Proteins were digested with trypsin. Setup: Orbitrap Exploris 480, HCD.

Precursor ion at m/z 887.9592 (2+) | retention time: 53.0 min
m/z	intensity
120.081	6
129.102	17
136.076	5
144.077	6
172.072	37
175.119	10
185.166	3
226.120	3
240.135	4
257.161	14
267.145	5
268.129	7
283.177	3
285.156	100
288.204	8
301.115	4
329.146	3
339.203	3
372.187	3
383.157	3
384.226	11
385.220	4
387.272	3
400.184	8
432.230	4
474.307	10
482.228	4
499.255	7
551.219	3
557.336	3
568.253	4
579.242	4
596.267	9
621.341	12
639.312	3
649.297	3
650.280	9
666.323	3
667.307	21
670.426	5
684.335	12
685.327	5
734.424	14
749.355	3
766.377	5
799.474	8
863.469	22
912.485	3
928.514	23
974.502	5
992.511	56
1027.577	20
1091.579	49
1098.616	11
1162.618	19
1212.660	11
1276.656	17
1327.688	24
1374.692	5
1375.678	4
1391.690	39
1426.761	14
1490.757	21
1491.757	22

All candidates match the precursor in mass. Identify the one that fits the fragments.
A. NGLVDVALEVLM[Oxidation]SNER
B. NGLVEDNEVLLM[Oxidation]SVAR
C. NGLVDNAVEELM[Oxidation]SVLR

Candidate C.

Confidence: 99%
Peak labels: 144.077 -> a2; 172.072 -> b2; 175.119 -> y1; 257.161 -> a3; 267.145 -> b3-H2O; 268.129 -> b3-NH3; 285.156 -> b3; 288.204 -> y2; 301.115 -> internal DNA; 329.146 -> internal VDN; 384.226 -> b4; 387.272 -> y3; 400.184 -> internal VDNA; 474.307 -> y4; 482.228 -> b5-NH3; 499.255 -> b5; 596.267 -> b6-NH3; 621.341 -> y5; 666.323 -> b7-H2O; 667.307 -> b7-NH3; 670.426 -> y6-CH4SO; 684.335 -> b7; 734.424 -> y6; 766.377 -> b8-NH3; 799.474 -> y7-CH4SO; 863.469 -> y7; 928.514 -> y8-CH4SO; 974.502 -> y8-H2O; 992.511 -> y8; 1027.577 -> y9-CH4SO; 1091.579 -> y9; 1098.616 -> y10-CH4SO; 1162.618 -> y10; 1212.660 -> y11-CH4SO; 1276.656 -> y11; 1327.688 -> y12-CH4SO; 1391.690 -> y12; 1426.761 -> y13-CH4SO; 1490.757 -> y13; 1491.757 -> y13 isotope